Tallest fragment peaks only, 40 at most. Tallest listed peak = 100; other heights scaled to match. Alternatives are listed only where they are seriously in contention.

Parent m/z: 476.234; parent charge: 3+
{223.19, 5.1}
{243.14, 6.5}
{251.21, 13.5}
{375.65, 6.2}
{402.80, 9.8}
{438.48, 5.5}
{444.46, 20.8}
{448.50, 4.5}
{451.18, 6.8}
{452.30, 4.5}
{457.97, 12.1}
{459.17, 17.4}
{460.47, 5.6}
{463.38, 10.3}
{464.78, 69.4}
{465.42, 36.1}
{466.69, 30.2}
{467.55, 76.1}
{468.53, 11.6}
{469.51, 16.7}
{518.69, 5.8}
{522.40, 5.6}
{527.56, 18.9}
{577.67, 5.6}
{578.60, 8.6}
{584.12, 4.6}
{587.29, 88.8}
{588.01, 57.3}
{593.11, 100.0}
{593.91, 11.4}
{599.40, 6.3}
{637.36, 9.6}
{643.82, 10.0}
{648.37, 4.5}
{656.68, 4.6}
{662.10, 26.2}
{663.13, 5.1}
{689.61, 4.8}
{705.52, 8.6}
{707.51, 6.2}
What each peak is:
599.40,y5
463.38,y8^2 +VNI
527.56,y9^2 +Q
593.11,y10^2 +M
243.14,b2 +NQ
465.42,b8^2
Interpretation: NQMQVNITADHR [fairly high, 90%]
Molecular formula: C57H95N21O20S
Calculated monoisotopic mass: 1425.6783 Da
Explained intensity: 23%
Order not shown by the fragments: N1-Q2, V5-I7, A9-R12

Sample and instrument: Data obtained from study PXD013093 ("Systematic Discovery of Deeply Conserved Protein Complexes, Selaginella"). Sample: Selaginella moellendorffii. Recorded for this sample: run type: fraction series; material: green tissue; extract: native protein extract, size exclusion chromatography; fraction: SEC fraction 04. Cleaved with trypsin. MS instrument: Orbitrap Fusion Lumos. MS2 resolution: low (0.5 m/z tolerance).